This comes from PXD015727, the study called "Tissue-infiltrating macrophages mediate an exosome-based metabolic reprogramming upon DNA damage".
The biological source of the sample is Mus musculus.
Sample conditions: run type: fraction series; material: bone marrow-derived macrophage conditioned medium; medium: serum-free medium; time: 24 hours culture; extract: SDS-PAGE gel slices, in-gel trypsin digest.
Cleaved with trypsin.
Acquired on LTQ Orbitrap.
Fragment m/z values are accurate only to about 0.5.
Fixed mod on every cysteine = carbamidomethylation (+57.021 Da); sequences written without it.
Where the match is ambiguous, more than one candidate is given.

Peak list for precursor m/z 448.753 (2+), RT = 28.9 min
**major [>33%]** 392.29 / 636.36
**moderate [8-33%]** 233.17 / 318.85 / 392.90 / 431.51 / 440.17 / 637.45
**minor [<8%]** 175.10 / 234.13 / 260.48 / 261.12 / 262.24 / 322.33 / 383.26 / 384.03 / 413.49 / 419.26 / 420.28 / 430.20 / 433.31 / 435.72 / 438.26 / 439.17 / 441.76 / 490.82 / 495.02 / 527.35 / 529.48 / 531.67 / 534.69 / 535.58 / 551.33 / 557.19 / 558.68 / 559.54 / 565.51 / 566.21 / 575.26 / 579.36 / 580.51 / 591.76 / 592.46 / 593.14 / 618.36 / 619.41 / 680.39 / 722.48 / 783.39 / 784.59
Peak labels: y_1 +R 175.10, y_2 +F 322.33, y_4 +EK 579.36, y_5 +G 636.36, y_5++ 318.85, y_6 +F 783.39, y_6++ 392.29, b_2 +LF 261.12, y_3-NH3 433.31, y_5-NH3 619.41, b_4-NH3 430.20, a_2 233.17, a_4 419.26, y_4 isotope 580.51, y_5 isotope 637.45, y_6 isotope 784.59
Assignment: LFGEKFR - 95%
Formula: C43H65N11O10
Calculated mass: 895.4916 Da
Bonds covered: 5 of 6
Residues the ladder does not order: E4-K5